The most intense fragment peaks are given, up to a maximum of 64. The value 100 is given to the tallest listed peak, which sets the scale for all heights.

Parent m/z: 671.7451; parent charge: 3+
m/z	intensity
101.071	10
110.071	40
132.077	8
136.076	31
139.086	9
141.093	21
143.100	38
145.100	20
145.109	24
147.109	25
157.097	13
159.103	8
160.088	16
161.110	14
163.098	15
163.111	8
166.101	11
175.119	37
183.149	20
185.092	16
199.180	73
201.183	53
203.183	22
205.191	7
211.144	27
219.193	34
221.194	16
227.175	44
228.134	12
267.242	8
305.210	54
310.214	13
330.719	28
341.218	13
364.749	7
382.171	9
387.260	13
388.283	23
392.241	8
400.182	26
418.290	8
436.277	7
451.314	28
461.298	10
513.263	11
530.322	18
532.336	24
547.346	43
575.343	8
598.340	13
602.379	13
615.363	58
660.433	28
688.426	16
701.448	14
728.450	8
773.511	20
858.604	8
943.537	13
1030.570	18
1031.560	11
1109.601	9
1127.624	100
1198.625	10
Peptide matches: {"LLNK[iTRAQ8plex]LPSSQIPLVMR": "99%"}
PTMs: an iTRAQ 8-plex tag on K4
Molecular formula: C84[13C]7H161N24[15N]O23S
Error: +0.6 ppm
Cleavages seen: 9 of 14
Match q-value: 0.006
Protein's organism: Microcystis aeruginosa
Observed mass: 2012.213 Da
Order not fixed by the main ion series: S8-Q9, P11-M14
Peak labels: y(1) at 175.12, y(5) at 615.36, y(6) at 728.45, y(8) at 943.54, y(9) at 1030.57, y(10) at 1127.62, b(2) at 227.18, b(3) at 341.22, b(4) at 773.51, b(4)^2+ at 387.26, y(5)-NH3 at 598.34, y(10)-H2O at 1109.60, a(2) at 199.18, internal PLV at 310.21, internal PSSQ at 400.18, internal PSSQI at 513.26, internal LNK[iTRAQ8plex] at 660.43, imm Q at 101.07, tag ion at 305.21

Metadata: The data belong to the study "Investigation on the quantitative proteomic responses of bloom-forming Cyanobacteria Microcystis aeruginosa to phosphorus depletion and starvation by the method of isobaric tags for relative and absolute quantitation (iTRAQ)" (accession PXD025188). Source species: Microcystis aeruginosa. The study asks how phosphorus limitation changes the proteome of the bloom-forming cyanobacterium Microcystis aeruginosa FACHB-905 and its microcystin production. Cultures were grown for 7 days at 5.4, 0.054 or 0 mg/L phosphorus, and biological replicates were combined in one 8-plex iTRAQ experiment. The runs are the 15 SCX fractions of that single labelled mixture. Sample conditions: strain: FACHB-905; material: cells; medium: BG-11 with varied phosphorus; time: 7 days; mixed conditions: phosphorus 5.4 mg/L (2 replicates), 0.054 mg/L (3 replicates), 0 mg/L (3 replicates); fraction: SCX fraction 10. Digest: trypsin. Peptides were fragmented with HCD and the spectra were recorded on Q Exactive HF.